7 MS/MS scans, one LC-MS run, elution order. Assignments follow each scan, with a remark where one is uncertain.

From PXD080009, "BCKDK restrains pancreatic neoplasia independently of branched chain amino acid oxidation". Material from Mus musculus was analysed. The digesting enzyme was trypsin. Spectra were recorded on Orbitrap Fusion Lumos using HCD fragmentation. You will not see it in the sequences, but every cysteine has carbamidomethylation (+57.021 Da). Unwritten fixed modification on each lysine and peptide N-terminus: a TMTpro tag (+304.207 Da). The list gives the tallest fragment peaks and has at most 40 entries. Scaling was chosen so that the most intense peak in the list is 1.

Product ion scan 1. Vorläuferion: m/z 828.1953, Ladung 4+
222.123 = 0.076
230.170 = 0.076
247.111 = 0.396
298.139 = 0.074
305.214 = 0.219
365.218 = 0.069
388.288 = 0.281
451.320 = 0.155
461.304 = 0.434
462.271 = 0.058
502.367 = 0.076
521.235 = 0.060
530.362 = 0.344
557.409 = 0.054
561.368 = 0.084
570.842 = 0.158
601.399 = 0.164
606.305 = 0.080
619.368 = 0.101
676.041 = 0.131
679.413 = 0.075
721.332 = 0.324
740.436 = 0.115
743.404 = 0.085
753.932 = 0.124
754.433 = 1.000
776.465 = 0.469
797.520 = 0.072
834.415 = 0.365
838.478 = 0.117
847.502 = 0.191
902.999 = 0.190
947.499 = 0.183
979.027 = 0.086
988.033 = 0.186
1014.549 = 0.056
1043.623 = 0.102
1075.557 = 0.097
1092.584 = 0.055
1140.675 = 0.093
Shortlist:
  ADDDIIQKPAETS(ph)PPPVAPKPM: moderate, 80%
  ADDDIIQKPAET(ph)SPPPVAPKPM: very weak, 15%
Same sequence; the site is what is uncertain.
Peak annotations (first sequence):
222.123 = 0.076 "?"
230.170 = 0.076 "?"
247.111 = 0.396 "y2"
298.139 = 0.074 "internal PAE"
305.214 = 0.219 "whole tag"
365.218 = 0.069 "internal PPVA"
388.288 = 0.281 "?"
451.320 = 0.155 "?"
461.304 = 0.434 "?"
462.271 = 0.058 "internal PPPVA"
502.367 = 0.076 "internal KP-28"
521.235 = 0.060 "?"
530.362 = 0.344 "internal KP"
557.409 = 0.054 "?"
561.368 = 0.084 "internal QK"
570.842 = 0.158 "y8^2"
601.399 = 0.164 "internal KPA"
606.305 = 0.080 "b3"
619.368 = 0.101 "y9^2"
676.041 = 0.131 "?"
679.413 = 0.075 "y3"
721.332 = 0.324 "b4"
740.436 = 0.115 "?"
743.404 = 0.085 "?"
753.932 = 0.124 "?"
754.433 = 1.000 "b8^2"
776.465 = 0.469 "y4"
797.520 = 0.072 "internal PVAPK"
834.415 = 0.365 "b5"
838.478 = 0.117 "b10^2"
847.502 = 0.191 "y5"
902.999 = 0.190 "b11^2"
947.499 = 0.183 "b6"
979.027 = 0.086 "?"
988.033 = 0.186 "b13-98^2"
1014.549 = 0.056 "?"
1043.623 = 0.102 "y7"
1075.557 = 0.097 "b7"
1092.584 = 0.055 "?"
1140.675 = 0.093 "y8"

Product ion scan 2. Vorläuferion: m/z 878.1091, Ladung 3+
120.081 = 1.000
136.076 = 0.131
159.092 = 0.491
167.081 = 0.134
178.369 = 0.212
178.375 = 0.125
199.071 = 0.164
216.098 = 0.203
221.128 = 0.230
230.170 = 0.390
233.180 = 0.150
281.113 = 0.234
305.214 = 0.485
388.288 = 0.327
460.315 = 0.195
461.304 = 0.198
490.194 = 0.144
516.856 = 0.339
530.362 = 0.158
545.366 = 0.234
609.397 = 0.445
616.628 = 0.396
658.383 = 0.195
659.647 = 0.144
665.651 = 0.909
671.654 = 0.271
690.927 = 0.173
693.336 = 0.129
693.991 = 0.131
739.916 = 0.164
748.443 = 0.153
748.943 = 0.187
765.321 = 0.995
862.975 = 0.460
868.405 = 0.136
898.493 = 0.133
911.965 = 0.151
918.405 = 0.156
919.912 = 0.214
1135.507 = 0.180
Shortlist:
  KLS(ph)IGQYDNDAASQVTFS: strong, 90%
Peak annotations:
120.081 = 1.000 "imm. F"
136.076 = 0.131 "imm. Y"
159.092 = 0.491 "?"
167.081 = 0.134 "?"
178.369 = 0.212 "?"
178.375 = 0.125 "?"
199.071 = 0.164 "?"
216.098 = 0.203 "?"
221.128 = 0.230 "?"
230.170 = 0.390 "?"
233.180 = 0.150 "?"
281.113 = 0.234 "?"
305.214 = 0.485 "whole tag"
388.288 = 0.327 "?"
460.315 = 0.195 "b3-98^2"
461.304 = 0.198 "?"
490.194 = 0.144 "?"
516.856 = 0.339 "b4-98^2"
530.362 = 0.158 "?"
545.366 = 0.234 "b5-98^2"
609.397 = 0.445 "b6-98^2"
616.628 = 0.396 "?"
658.383 = 0.195 "b6^2"
659.647 = 0.144 "?"
665.651 = 0.909 "?"
671.654 = 0.271 "?"
690.927 = 0.173 "b7-98^2"
693.336 = 0.129 "?"
693.991 = 0.131 "?"
739.916 = 0.164 "b7^2"
748.443 = 0.153 "b8-98^2"
748.943 = 0.187 "b8-98^2+i"
765.321 = 0.995 "?"
862.975 = 0.460 "b10-98^2"
868.405 = 0.136 "?"
898.493 = 0.133 "b11-98^2"
911.965 = 0.151 "b10^2"
918.405 = 0.156 "?"
919.912 = 0.214 "?"
1135.507 = 0.180 "?"

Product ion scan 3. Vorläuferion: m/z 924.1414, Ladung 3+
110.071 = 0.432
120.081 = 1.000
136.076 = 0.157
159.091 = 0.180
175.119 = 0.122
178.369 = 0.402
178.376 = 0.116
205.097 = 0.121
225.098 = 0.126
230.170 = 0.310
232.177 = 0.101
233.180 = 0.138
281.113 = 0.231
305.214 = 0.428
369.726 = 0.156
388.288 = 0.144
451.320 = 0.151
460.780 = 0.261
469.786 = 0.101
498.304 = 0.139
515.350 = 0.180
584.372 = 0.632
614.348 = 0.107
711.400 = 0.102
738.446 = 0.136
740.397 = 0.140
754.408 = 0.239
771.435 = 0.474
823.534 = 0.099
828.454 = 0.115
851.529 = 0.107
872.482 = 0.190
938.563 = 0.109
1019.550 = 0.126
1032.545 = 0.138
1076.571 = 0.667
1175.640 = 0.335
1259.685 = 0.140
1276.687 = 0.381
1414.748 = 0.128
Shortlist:
  PIS(ph)PGLSYASHTVGFTPPTSLTR: very strong, 99%
Peak annotations:
110.071 = 0.432 "imm. H"
120.081 = 1.000 "imm. F"
136.076 = 0.157 "imm. Y"
159.091 = 0.180 "?"
175.119 = 0.122 "y1"
178.369 = 0.402 "?"
178.376 = 0.116 "?"
205.097 = 0.121 "internal GF"
225.098 = 0.126 "internal SH"
230.170 = 0.310 "?"
232.177 = 0.101 "?"
233.180 = 0.138 "?"
281.113 = 0.231 "?"
305.214 = 0.428 "whole tag"
369.726 = 0.156 "?"
388.288 = 0.144 "?"
451.320 = 0.151 "?"
460.780 = 0.261 "?"
469.786 = 0.101 "?"
498.304 = 0.139 "?"
515.350 = 0.180 "b2"
584.372 = 0.632 "b3-98"
614.348 = 0.107 "?"
711.400 = 0.102 "?"
738.446 = 0.136 "b5-98"
740.397 = 0.140 "?"
754.408 = 0.239 "y7-17"
771.435 = 0.474 "y7"
823.534 = 0.099 "?"
828.454 = 0.115 "?"
851.529 = 0.107 "b6-98"
872.482 = 0.190 "y8"
938.563 = 0.109 "b7-98"
1019.550 = 0.126 "y9"
1032.545 = 0.138 "?"
1076.571 = 0.667 "y10"
1175.640 = 0.335 "y11"
1259.685 = 0.140 "b10-98"
1276.687 = 0.381 "y12"
1414.748 = 0.128 "?"

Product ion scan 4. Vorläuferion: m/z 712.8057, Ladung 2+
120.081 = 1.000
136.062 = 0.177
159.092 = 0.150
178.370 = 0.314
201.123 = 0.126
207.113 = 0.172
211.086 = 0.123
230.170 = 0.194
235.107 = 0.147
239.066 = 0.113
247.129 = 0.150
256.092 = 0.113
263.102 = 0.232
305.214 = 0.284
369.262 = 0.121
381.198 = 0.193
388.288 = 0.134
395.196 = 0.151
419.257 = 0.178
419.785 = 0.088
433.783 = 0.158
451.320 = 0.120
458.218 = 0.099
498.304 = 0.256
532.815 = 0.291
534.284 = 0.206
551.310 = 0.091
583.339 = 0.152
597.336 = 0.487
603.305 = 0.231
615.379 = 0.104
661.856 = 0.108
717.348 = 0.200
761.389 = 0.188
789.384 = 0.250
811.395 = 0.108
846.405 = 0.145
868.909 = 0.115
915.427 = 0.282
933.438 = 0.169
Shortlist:
  NDS(ph)WGSFDL: very strong, 99%
Peak annotations:
120.081 = 1.000 "imm. F"
136.062 = 0.177 "?"
159.092 = 0.150 "imm. W"
178.370 = 0.314 "?"
201.123 = 0.126 "?"
207.113 = 0.172 "?"
211.086 = 0.123 "?"
230.170 = 0.194 "?"
235.107 = 0.147 "?"
239.066 = 0.113 "?"
247.129 = 0.150 "y2"
256.092 = 0.113 "?"
263.102 = 0.232 "?"
305.214 = 0.284 "whole tag"
369.262 = 0.121 "?"
381.198 = 0.193 "?"
388.288 = 0.134 "?"
395.196 = 0.151 "?"
419.257 = 0.178 "b1"
419.785 = 0.088 "?"
433.783 = 0.158 "?"
451.320 = 0.120 "?"
458.218 = 0.099 "?"
498.304 = 0.256 "?"
532.815 = 0.291 "?"
534.284 = 0.206 "b2"
551.310 = 0.091 "?"
583.339 = 0.152 "?"
597.336 = 0.487 "?"
603.305 = 0.231 "b3-98"
615.379 = 0.104 "?"
661.856 = 0.108 "?"
717.348 = 0.200 "?"
761.389 = 0.188 "?"
789.384 = 0.250 "b4-98"
811.395 = 0.108 "?"
846.405 = 0.145 "b5-98"
868.909 = 0.115 "?"
915.427 = 0.282 "?"
933.438 = 0.169 "b6-98"

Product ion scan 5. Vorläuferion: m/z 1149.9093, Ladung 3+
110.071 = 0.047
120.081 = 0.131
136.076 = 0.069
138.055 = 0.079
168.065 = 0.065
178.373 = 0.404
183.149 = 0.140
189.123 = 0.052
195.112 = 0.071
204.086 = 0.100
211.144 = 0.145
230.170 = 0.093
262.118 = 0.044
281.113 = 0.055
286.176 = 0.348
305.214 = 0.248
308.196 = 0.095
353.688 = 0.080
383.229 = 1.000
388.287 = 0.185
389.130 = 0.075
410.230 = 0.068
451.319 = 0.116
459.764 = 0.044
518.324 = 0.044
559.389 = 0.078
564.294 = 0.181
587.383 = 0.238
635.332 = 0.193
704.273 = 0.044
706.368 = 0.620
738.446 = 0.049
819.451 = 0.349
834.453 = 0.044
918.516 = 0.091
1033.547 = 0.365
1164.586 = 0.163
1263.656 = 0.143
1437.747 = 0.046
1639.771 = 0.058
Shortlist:
  SGDAAIVDMVPGKPMCVESFSDYPPLG: strong, 90%
Peak annotations:
110.071 = 0.047 "?"
120.081 = 0.131 "imm. F"
136.076 = 0.069 "imm. Y"
138.055 = 0.079 "?"
168.065 = 0.065 "?"
178.373 = 0.404 "?"
183.149 = 0.140 "internal PL-28"
189.123 = 0.052 "y2"
195.112 = 0.071 "internal PP"
204.086 = 0.100 "?"
211.144 = 0.145 "internal PL"
230.170 = 0.093 "?"
262.118 = 0.044 "?"
281.113 = 0.055 "?"
286.176 = 0.348 "y3"
305.214 = 0.248 "whole tag"
308.196 = 0.095 "internal PPL"
353.688 = 0.080 "?"
383.229 = 1.000 "y4"
388.287 = 0.185 "?"
389.130 = 0.075 "internal PMC"
410.230 = 0.068 "?"
451.319 = 0.116 "?"
459.764 = 0.044 "?"
518.324 = 0.044 "?"
559.389 = 0.078 "?"
564.294 = 0.181 "b3"
587.383 = 0.238 "internal PGK"
635.332 = 0.193 "b4"
704.273 = 0.044 "internal PMCVES"
706.368 = 0.620 "b5"
738.446 = 0.049 "?"
819.451 = 0.349 "b6"
834.453 = 0.044 "?"
918.516 = 0.091 "b7"
1033.547 = 0.365 "b8"
1164.586 = 0.163 "b9"
1263.656 = 0.143 "b10"
1437.747 = 0.046 "?"
1639.771 = 0.058 "?"

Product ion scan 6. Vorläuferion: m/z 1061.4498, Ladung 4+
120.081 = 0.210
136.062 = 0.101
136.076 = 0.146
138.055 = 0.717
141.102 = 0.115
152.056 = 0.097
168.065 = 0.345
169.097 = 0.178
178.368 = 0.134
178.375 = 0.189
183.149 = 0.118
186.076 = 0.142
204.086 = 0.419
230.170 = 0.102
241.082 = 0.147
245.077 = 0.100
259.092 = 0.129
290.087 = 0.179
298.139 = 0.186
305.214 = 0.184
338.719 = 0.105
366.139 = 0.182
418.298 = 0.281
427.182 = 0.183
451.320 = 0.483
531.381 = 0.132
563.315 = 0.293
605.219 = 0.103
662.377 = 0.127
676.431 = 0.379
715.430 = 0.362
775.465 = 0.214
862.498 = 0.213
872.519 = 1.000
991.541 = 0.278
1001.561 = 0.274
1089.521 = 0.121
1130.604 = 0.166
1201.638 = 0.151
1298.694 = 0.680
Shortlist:
  LIS(ph)DFEDT(ph)DGEGGAYT(ph)DNELEEPAEEPLVSSITR: weak, 45%
  LIS(ph)DFEDT(ph)DGEGGAY(ph)TDNELEEPAEEPLVSSITR: very weak, 25%
  LIS(ph)DFEDTDGEGGAY(ph)T(ph)DNELEEPAEEPLVSSITR: very weak, 15%
Same sequence; the site is what is uncertain.
Peak annotations (first sequence):
120.081 = 0.210 "imm. F"
136.062 = 0.101 "?"
136.076 = 0.146 "imm. Y"
138.055 = 0.717 "?"
141.102 = 0.115 "internal PA-28"
152.056 = 0.097 "?"
168.065 = 0.345 "?"
169.097 = 0.178 "internal PA"
178.368 = 0.134 "?"
178.375 = 0.189 "?"
183.149 = 0.118 "?"
186.076 = 0.142 "?"
204.086 = 0.419 "?"
230.170 = 0.102 "?"
241.082 = 0.147 "internal EE-18"
245.077 = 0.100 "internal ED"
259.092 = 0.129 "internal EE"
290.087 = 0.179 "?"
298.139 = 0.186 "internal EPA"
305.214 = 0.184 "whole tag"
338.719 = 0.105 "?"
366.139 = 0.182 "?"
418.298 = 0.281 "b1"
427.182 = 0.183 "internal EEPA"
451.320 = 0.483 "?"
531.381 = 0.132 "b2"
563.315 = 0.293 "y5"
605.219 = 0.103 "?"
662.377 = 0.127 "y6"
676.431 = 0.379 "?"
715.430 = 0.362 "b4-98"
775.465 = 0.214 "y7"
862.498 = 0.213 "b5-98"
872.519 = 1.000 "y8"
991.541 = 0.278 "b6-98"
1001.561 = 0.274 "y9"
1089.521 = 0.121 "b6"
1130.604 = 0.166 "y10"
1201.638 = 0.151 "y11"
1298.694 = 0.680 "y12"

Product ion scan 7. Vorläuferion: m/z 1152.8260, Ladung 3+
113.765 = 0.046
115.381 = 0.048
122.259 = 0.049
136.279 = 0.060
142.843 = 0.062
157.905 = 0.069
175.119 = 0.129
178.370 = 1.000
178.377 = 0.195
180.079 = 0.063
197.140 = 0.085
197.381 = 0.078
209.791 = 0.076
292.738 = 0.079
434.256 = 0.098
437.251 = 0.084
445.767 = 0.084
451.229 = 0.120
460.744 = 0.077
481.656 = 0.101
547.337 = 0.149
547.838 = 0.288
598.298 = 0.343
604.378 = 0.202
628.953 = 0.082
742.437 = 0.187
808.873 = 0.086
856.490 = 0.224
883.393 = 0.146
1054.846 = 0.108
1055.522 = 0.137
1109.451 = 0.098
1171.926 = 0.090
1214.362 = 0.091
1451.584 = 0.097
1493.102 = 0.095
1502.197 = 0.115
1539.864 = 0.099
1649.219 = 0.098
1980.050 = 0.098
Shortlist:
  ELKDLFELDS(ph)S(ph)EGEDS(ph)TDFFER: weak, 55%
  ELKDLFELDS(ph)S(ph)EGEDST(ph)DFFER: very weak, 25%
  something else: very weak, 20%
Same sequence; the site is what is uncertain.
Peak annotations (first sequence):
113.765 = 0.046 "?"
115.381 = 0.048 "?"
122.259 = 0.049 "?"
136.279 = 0.060 "?"
142.843 = 0.062 "?"
157.905 = 0.069 "?"
175.119 = 0.129 "y1"
178.370 = 1.000 "?"
178.377 = 0.195 "?"
180.079 = 0.063 "?"
197.140 = 0.085 "?"
197.381 = 0.078 "?"
209.791 = 0.076 "?"
292.738 = 0.079 "?"
434.256 = 0.098 "b1"
437.251 = 0.084 "?"
445.767 = 0.084 "?"
451.229 = 0.120 "y3"
460.744 = 0.077 "?"
481.656 = 0.101 "?"
547.337 = 0.149 "b2"
547.838 = 0.288 "b4^2"
598.298 = 0.343 "y4"
604.378 = 0.202 "b5^2"
628.953 = 0.082 "?"
742.437 = 0.187 "b7^2"
808.873 = 0.086 "?"
856.490 = 0.224 "b9^2"
883.393 = 0.146 "y7-98"
1054.846 = 0.108 "?"
1055.522 = 0.137 "?"
1109.451 = 0.098 "?"
1171.926 = 0.090 "?"
1214.362 = 0.091 "?"
1451.584 = 0.097 "?"
1493.102 = 0.095 "?"
1502.197 = 0.115 "?"
1539.864 = 0.099 "?"
1649.219 = 0.098 "?"
1980.050 = 0.098 "?"